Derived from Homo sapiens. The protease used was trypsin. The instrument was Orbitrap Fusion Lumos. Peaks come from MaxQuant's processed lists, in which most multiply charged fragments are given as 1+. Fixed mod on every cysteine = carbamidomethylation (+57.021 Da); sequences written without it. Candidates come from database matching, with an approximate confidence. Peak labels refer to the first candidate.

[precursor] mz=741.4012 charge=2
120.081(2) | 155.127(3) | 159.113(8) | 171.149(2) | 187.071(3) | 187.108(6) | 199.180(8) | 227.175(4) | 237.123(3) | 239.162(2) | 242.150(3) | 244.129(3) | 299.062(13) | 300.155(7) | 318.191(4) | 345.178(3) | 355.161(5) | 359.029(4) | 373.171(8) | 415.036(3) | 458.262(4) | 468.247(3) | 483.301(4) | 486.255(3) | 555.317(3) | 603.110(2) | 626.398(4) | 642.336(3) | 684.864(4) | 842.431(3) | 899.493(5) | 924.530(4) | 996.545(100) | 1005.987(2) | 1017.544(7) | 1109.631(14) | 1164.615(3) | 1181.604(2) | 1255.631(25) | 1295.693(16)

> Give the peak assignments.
[(155.127, "y1"), (483.301, "y4"), (899.493, "y8"), (996.545, "y9"), (1109.631, "y10"), (555.317, "y10(2+)"), (1295.693, "y12"), (187.108, "b2"), (244.129, "b3"), (373.171, "b4"), (486.255, "b5"), (355.161, "b4-H2O"), (468.247, "b5-H2O"), (1181.604, "b12-H2O"), (159.113, "a2"), (345.178, "a4"), (458.262, "a5"), (187.071, "internal GE"), (242.150, "internal LQ"), (300.155, "internal GEL")]

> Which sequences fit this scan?
SVGELPSTVESLQK[+8.0142] [99%]

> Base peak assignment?
The peak at m/z 996.545 is assigned to y9, which represents the last 9 residues (PSTVESLQK), charge 1+.

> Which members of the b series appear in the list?
b2, b3, b4 and b5.

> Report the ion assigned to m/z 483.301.
Assignment for m/z 483.301: y4, i.e. the last 4 residues (SLQK), charge 1+.